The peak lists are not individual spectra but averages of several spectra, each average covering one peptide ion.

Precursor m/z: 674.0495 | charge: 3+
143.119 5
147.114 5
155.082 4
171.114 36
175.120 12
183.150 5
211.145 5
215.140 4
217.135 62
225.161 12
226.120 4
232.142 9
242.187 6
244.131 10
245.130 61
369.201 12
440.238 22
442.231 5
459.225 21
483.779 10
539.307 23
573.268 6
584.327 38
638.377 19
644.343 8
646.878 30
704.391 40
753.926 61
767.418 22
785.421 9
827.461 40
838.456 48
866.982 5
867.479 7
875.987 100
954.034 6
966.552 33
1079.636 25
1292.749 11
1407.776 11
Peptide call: IGVPFVDGGVIKAEVVAHGR
Probability correct: 99%
Modified residues: none; Matched intensity: 93%; Backbone bonds with an ion: 18 of 19; Protein: Large ribosomal subunit protein bL21 (rplU, P0AG48); Species: Escherichia coli
Fragment matches: 875.987 [y17++] | 217.135 [int PF-CO] | 753.926 [y15++] | 245.130 [int PF] | 838.456 [y8] | 827.461 [y16++] | 704.391 [y14++] | 584.327 [y17+++] | 171.114 [b2] | 966.552 [y9] | 646.878 [y13++] | 1079.636 [y10] | 539.307 [y5] | 767.418 [y7] | 440.238 [y4] | 459.225 [int PFVD] | 638.377 [y6] | 369.201 [y3] | 175.120 [y1] | 1407.776 [y14] | 1292.749 [y13] | 483.779 [y9++] | 785.421 [b8] | 232.142 [y2] | 867.479 [y17-NH3++] | 242.187 [a3] | 573.268 [int PFVDGG] | 954.034 [y19++] | 866.982 [y17-H2O++] | 143.119 [a2]

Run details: Sample species: Escherichia coli. These are HCD spectra.